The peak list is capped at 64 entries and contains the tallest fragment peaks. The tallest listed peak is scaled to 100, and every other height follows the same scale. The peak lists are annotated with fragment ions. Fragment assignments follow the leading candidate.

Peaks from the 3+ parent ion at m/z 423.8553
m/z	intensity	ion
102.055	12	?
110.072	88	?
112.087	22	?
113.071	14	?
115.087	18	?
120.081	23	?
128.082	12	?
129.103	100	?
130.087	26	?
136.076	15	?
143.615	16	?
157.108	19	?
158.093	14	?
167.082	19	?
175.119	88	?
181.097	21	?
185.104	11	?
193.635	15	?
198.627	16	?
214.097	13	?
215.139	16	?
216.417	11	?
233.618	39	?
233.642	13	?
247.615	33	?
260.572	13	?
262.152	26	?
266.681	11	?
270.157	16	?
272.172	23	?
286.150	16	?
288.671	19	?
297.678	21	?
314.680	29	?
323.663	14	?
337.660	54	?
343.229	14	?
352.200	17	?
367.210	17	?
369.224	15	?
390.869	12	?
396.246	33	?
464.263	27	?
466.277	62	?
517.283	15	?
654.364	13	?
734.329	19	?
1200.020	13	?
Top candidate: none found

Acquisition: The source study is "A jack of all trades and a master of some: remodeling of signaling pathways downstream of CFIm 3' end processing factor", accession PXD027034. organism=Homo sapiens. Recorded on Q Exactive HF.